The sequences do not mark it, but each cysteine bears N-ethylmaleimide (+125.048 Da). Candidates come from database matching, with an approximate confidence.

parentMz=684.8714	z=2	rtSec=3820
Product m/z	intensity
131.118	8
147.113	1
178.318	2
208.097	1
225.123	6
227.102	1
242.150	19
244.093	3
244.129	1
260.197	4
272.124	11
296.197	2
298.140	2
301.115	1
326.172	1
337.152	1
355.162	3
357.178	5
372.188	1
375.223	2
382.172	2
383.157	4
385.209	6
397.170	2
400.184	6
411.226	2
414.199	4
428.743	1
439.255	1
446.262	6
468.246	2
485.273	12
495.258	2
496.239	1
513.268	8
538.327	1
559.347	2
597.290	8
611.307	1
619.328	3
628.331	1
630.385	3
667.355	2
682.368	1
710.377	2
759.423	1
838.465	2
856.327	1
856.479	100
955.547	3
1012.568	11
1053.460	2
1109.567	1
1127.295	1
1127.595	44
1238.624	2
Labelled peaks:
- 147.113: y1
- 260.197: y2
- 375.223: y3
- 446.262: y4
- 559.347: y5
- 630.385: y6
- 759.423: y7
- 856.479: y8
- 428.743: y8(2+)
- 955.547: y9
- 1012.568: y10
- 1127.595: y11
- 628.331: y12(2+)
- 242.150: b2
- 357.178: b3
- 414.199: b4
- 513.268: b5
- 838.465: y8-H2O
- 1238.624: y12-NH3
- 619.328: y12-H2O(2+)
- 225.123: b2-NH3
- 397.170: b4-NH3
- 495.258: b5-H2O
- 496.239: b5-NH3
- 485.273: a5
- 227.102: internal PE
- 244.093: internal QD
- 272.124: internal DGV
- 298.140: internal PEA
- 301.115: internal QDG
- 326.172: internal VPE
- 385.209: internal EAIA
- 400.184: internal QDGV
- 411.226: internal PEAI
- 597.290: internal PEAIAD
Candidates:
  LQDGVPEAIADLK (firm, 99%)
Formula: C60H101N15O21; Monoisotopic mass: 1367.7296 Da; Explained intensity: 87%; Measured neutral mass: 1367.728 Da

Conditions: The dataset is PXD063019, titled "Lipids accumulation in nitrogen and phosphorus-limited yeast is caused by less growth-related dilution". Species in the dataset: Yarrowia lipolytica and Rhodotorula toruloides. Sample details: strain: IFO0880; material: cells; method: label-free data-dependent acquisition, Orbitrap Fusion Lumos. Digestion enzyme: trypsin. Fragmentation method: HCD.